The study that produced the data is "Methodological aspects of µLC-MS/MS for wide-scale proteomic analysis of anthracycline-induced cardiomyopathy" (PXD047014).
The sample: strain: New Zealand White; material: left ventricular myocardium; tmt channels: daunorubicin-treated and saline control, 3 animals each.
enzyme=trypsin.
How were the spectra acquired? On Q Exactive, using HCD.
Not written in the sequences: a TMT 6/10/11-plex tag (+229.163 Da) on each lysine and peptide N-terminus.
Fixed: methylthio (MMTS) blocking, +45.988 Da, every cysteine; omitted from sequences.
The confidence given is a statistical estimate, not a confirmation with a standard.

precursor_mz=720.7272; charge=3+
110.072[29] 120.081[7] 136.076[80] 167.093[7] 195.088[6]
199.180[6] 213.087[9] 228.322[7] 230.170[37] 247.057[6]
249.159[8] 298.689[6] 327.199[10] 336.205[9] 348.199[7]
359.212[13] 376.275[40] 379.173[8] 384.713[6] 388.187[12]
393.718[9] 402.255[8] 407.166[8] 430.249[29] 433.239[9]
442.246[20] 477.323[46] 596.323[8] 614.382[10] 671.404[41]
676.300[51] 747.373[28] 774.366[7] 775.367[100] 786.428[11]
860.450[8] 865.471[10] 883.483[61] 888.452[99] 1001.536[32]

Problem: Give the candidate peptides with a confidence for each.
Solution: EAPCVLIYIPDGHTK
Confidence: 0.99
Close rivals: none found

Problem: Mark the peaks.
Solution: 775.367 = b5 | 888.452 = b6 | 136.076 = immonium Y | 883.483 = y6 | 676.300 = b4 | 477.323 = y2 | 671.404 = y4 | 376.275 = y1 | 230.170 = whole tag | 1001.536 = b7 | 110.072 = immonium H | 430.249 = b2 | 747.373 = a5 | 442.246 = y6²⁺ | 359.212 = b1 | 786.428 = y5 | 865.471 = y6-H2O | 327.199 = y4-H2O²⁺ | 614.382 = y3 | 336.205 = y4²⁺ | 433.239 = y6-H2O²⁺ | 213.087 = int. PD | 393.718 = y5²⁺ | 402.255 = a2 | 407.166 = int. PDGH | 167.093 = int. GH-CO | 384.713 = y5-H2O²⁺ | 195.088 = int. GH | 298.689 = y3-H2O²⁺ | 247.057 = int. PC

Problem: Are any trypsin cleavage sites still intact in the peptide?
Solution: Missed cleavages: none.